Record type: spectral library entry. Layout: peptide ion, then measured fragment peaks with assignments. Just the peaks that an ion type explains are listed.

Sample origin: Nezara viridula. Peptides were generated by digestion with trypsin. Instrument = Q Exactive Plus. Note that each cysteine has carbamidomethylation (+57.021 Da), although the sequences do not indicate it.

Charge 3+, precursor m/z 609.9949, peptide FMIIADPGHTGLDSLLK
129.1017(102) (y1-H2O)
147.1123(286) (y1)
199.1800(134) (II-CO internal)
227.1754(153) (II internal)
251.1208(999) (a2)
260.1970(82) (y2)
279.1162(580) (b2)
492.2727(117) (y9 2+)
560.3106(345) (y11-H2O 2+)
569.3151(880) (y11 2+)
662.3492(116) (y13 2+)
718.8912(136) (y14 2+)
719.3929(153) (y14 2+ M+1)
745.4409(99) (y7)
846.4905(172) (y8)
1137.6204(346) (y11)
Confidence: secure

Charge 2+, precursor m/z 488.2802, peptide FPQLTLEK
70.0658(562) (imm. P)
84.0448(70) (imm. E-H2O)
84.0813(114) (imm. K-NH3)
86.0969(674) (imm. L/I)
101.0713(82) (imm. Q)
102.0554(58) (imm. E)
120.0809(596) (imm. F)
129.1023(158) (y1-H2O)
130.0864(120) (y1-NH3)
147.1128(240) (y1)
197.1283(41) (LT-H2O internal)
198.1244(25) (PQ-CO internal)
215.1390(50) (LT internal)
217.1333(145) (a2)
225.1233(27) (LE-H2O internal)
226.1184(142) (PQ internal)
243.1342(34) (LE internal)
245.1284(77) (b2)
258.1442(58) (y2-H2O)
276.1544(46) (y2)
339.2029(68) (PQL internal)
357.2129(53) (y6-H2O 2+)
373.1868(38) (b3)
389.2393(50) (y3)
405.7395(22) (y7-H2O 2+)
406.2314(111) (y7-NH3 2+)
414.7445(999) (y7 2+)
440.2502(32) (PQLT internal)
486.2666(24) (b4)
490.2885(99) (y4)
603.3702(164) (y5)
682.3762(47) (PQLTLE internal)
713.4144(43) (y6-H2O)
714.4052(107) (y6-NH3)
731.4279(200) (y6)
828.4794(142) (y7)
Confidence: secure

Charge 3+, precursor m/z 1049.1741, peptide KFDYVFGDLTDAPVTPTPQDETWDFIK
260.1959(34) (y2)
280.1634(128) (PVT-H2O internal)
298.1756(328) (PVT internal)
407.2594(38) (y3)
639.8016(639) (y10 2+)
653.3247(169) (b5)
738.8544(190) (y12 2+)
780.8732(57) (y13-NH3 2+)
789.3814(137) (y13 2+)
789.8777(225) (y13 2+ M+1)
800.3923(56) (b6)
835.4153(45) (b15 2+)
887.4444(147) (y15 2+)
938.4537(54) (y7)
972.4519(69) (b8)
1053.4874(55) (y8)
1085.5228(65) (b9)
1278.6023(505) (y10)
1301.6063(130) (b11)
1302.6058(138) (b11 M+1)
1372.6389(541) (b12)
1379.6396(65) (y11)
1476.7003(999) (y12)
1568.7507(138) (b14)
1577.7478(160) (y13)
1578.7427(197) (y13 M+1)
1652.7982(49) (b15-NH3)
1669.7961(148) (b15)
1670.8115(191) (b15 M+1)
1773.8577(118) (y15)
Confidence: secure

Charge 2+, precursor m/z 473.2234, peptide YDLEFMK
84.0813(53) (imm. K-NH3)
86.0968(433) (imm. L/I)
104.0529(27) (imm. M)
120.0808(232) (imm. F)
129.1022(82) (y1-H2O)
130.0862(40) (y1-NH3)
136.0756(999) (imm. Y)
147.1126(107) (y1)
201.1238(19) (DL-CO internal)
215.1390(25) (LE-CO internal)
229.1172(22) (DL internal)
243.1339(29) (LE internal)
251.1015(75) (a2)
278.1530(62) (y2)
279.0965(66) (b2)
358.1594(38) (DLE internal)
390.1992(31) (LEF internal)
425.2206(67) (y3)
505.2256(21) (DLEF internal)
554.2643(34) (y4)
667.3461(107) (y5)
782.3787(129) (y6)
Confidence: secure

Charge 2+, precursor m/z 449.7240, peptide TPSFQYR
70.0657(999) (imm. P)
74.0606(244) (a1)
84.0449(90) (imm. Q-NH3)
120.0807(112) (imm. F)
136.0758(72) (imm. Y)
157.0968(92) (PS-CO internal)
171.1126(384) (a2)
175.1190(177) (y1)
181.0968(41) (b2-H2O)
185.0916(115) (PS internal)
199.1074(226) (b2)
207.1123(147) (SF-CO internal)
235.1070(41) (SF internal)
268.1284(44) (b3-H2O)
276.1339(41) (FQ internal)
286.1411(40) (b3)
338.1803(76) (y2)
399.1999(860) (y6 2+)
415.2013(25) (b4-H2O)
440.7192(82) (prec-H2O 2+)
466.2392(211) (y3)
613.3080(286) (y4)
682.3297(49) (y5-H2O)
700.3402(684) (y5)
797.3943(136) (y6)
Confidence: secure